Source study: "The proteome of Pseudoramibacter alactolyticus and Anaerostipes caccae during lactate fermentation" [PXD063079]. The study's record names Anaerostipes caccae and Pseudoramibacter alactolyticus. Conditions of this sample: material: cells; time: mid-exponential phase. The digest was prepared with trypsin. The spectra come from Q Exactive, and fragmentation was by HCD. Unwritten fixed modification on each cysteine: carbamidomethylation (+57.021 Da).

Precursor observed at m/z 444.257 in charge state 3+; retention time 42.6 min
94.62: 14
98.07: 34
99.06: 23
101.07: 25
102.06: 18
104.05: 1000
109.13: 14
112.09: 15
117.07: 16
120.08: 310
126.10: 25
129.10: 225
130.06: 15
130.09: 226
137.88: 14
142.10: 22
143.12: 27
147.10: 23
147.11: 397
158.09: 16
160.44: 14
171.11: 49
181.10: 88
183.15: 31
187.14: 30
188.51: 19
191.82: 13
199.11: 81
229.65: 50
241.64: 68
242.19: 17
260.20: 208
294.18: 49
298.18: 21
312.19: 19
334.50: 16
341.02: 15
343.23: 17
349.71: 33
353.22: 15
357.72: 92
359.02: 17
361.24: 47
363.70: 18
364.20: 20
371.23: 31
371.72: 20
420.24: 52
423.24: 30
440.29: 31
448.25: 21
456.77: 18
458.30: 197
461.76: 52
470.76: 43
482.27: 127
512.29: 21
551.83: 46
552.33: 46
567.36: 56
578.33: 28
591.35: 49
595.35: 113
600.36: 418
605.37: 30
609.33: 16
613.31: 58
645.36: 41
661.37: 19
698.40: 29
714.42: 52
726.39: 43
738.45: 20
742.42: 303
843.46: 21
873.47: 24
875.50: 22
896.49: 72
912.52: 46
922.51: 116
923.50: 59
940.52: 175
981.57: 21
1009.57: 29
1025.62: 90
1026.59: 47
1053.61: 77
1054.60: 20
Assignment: MPLRDIFPTIK (firm, 99%)
PTMs: none
Theoretical neutral mass: 1329.7479 Da
Cleavages seen: 8 of 10
Protein match: Putative iron-sulfur cluster-binding protein (HMP0721_2473, E6MKD7)
Protein positions: 463-473
Organism: Pseudoramibacter alactolyticus
Residues the ladder does not order: L3-D5
Fragment matches: 104.05 [Imm-M]; 112.09 [Imm-R-NH3]; 120.08 [Imm-F]; 129.10 [y1-H2O+]; 130.09 [y1-NH3+]; 147.11 [y1+]; 171.11 [internal PT-CO]; 181.10 [internal PT-H2O]; 199.11 [internal PT]; 229.65 [y4++]; 242.19 [y2-H2O+]; 260.20 [y2+]; 294.18 [y5-H2O++]; 312.19 [internal PTI]; 343.23 [y3-H2O+]; 361.24 [y3+]; 363.70 [b6++]; 440.29 [y4-H2O+]; 458.30 [y4+]; 482.27 [internal PLRD]; 551.83 [y9++]; 552.33 [y9++ 13C]; 591.35 [y10-H2O++]; 595.35 [internal PLRDI]; 600.36 [y10++]; 605.37 [y5+]; 613.31 [b5+]; 698.40 [a6+]; 726.39 [b6+]; 742.42 [internal PLRDIF]; 873.47 [b7+]